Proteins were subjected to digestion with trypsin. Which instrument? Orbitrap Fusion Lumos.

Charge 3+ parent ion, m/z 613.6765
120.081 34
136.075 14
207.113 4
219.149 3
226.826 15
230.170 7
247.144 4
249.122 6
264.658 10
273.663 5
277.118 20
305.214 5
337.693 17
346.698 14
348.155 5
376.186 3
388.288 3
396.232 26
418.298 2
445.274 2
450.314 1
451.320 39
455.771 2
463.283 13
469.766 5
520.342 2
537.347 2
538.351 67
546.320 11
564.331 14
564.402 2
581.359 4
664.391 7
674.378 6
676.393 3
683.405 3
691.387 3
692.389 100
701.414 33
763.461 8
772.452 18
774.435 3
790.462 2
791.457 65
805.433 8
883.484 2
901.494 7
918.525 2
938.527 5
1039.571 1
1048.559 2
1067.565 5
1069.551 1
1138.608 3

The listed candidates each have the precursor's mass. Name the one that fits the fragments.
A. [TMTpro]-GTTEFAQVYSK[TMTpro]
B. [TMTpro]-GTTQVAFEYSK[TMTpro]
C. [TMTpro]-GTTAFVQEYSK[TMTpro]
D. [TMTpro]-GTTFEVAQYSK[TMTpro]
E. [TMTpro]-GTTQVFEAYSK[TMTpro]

[TMTpro]-GTTQVFEAYSK[TMTpro] (E). Looking at matched b and y ions, we get 6 for A, 9 for B, 6 for C, 6 for D and 13 for E.

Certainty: 99%
Matched peaks: y1 451.320, y2 538.351, y3 701.414, y4 772.452, y5 901.494, y6 1048.559, b2 463.283, b3 564.331, b4 692.389, b5 791.457, b6 938.527, b7 1067.565, b8 1138.608, y2-H2O 520.342, y3-H2O 683.405, y5-H2O 883.484, b2-H2O 445.274, b3-H2O 546.320, b4-H2O 674.378, b5-NH3 774.435, a4 664.391, a5 763.461, a7 1039.571, int. VF-CO 219.149, int. VF 247.144, int. FE-CO 249.122, int. FE 277.118, int. FEA 348.155, int. VFE 376.186, imm(F) 120.081, imm(Y) 136.075, cleaved tag 305.214